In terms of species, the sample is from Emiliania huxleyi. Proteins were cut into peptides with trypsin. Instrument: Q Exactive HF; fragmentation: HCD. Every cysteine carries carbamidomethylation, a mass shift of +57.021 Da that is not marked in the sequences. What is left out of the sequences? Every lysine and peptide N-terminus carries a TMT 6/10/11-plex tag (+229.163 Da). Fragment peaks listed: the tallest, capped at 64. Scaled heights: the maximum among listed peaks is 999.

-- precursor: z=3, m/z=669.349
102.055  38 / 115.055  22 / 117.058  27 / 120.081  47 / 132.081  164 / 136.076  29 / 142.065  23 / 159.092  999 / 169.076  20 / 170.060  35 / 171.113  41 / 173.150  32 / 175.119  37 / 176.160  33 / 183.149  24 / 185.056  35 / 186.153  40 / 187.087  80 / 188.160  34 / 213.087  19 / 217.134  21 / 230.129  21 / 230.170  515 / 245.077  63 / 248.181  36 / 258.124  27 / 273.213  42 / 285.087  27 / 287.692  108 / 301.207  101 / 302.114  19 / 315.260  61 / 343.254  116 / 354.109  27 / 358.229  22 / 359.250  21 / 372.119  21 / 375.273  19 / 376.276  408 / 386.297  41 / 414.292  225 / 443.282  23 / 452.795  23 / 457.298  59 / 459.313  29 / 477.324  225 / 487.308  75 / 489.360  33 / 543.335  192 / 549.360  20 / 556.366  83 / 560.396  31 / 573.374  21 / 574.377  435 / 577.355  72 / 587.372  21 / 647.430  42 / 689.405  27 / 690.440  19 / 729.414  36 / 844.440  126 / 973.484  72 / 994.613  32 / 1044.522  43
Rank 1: AIEWDEAWSDPTK - 99%
Modified residues: only the fixed ones
Chemical formula: C86[13C]8H138N18[15N]2O28
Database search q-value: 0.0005
Measured neutral mass: 2005.025 Da
Order not fixed by the main ion series: W8-S9
Identified fragments:
102.055	Imm-E
159.092	Imm-W
213.087	DP internal
230.129	AW-CO internal
230.170	tag ion
245.077	DE internal
258.124	AW internal
273.213	a1
287.692	y3^2
301.207	b1
302.114	WD internal
359.250	y1-NH3
376.276	y1
386.297	a2
414.292	b2
459.313	y2-H2O
477.324	y2
543.335	b3
556.366	y3-H2O
574.377	y3
689.405	y4
729.414	b4
844.440	b5
973.484	b6
1044.522	b7